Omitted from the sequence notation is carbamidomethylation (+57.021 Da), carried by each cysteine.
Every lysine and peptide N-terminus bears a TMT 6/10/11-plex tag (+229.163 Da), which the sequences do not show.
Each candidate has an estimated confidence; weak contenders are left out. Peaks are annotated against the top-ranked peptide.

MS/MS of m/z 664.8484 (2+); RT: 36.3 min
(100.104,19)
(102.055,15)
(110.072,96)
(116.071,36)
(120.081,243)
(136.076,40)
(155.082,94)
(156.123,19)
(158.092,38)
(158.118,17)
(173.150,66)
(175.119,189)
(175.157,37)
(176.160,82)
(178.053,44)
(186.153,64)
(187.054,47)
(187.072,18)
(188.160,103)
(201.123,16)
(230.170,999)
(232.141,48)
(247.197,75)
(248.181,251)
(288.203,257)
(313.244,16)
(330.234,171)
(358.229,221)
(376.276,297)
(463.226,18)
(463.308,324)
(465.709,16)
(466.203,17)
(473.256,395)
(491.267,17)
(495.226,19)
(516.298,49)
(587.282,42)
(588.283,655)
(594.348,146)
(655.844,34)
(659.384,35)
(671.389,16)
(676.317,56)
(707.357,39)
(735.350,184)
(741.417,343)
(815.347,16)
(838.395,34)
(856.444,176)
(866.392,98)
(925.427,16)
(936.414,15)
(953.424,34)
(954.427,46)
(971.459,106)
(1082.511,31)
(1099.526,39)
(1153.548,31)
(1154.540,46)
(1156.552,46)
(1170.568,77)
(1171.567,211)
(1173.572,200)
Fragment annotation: 376.276 y1 +K, 463.308 y2 +S, 594.348 y3 +M, 741.417 y4 +F, 856.444 y5 +D, 358.229 b1 +Q, 473.256 b2 +D, 588.283 b3 +D, 735.350 b4 +F, 866.392 b5 +M, 953.424 b6 +S, 330.234 a1, 707.357 a4, 838.395 a5, 925.427 a6, 655.844 parent-H2O 2+, 120.081 immonium F, 230.170 cleaved tag
Best hit: QDDFMSK
Est. probability: 0.99
Modifications: only the fixed ones | Formula: C52[13C]8H95N11[15N]2O18S | Theoretical neutral mass: 1327.6848 Da | Bond coverage: 6 of 6 | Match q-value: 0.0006 | Protein: Testis-expressed protein 2 (Tex2, Q6ZPJ0) | Species: Mus musculus

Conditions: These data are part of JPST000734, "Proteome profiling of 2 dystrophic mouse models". Species: Mus musculus. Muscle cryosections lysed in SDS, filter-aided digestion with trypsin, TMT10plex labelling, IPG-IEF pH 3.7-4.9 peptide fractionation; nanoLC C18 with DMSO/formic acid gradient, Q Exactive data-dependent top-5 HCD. The sample: strain: C57BL/6 background; material: tibialis anterior muscle; health: mixed: healthy and Duchenne muscular dystrophy models; multiplexed genotypes: wild type, mdx, mdx52 (3 mice each); fraction: IEF fraction 23. The sample was digested using trypsin. Instrument: Q Exactive, HCD.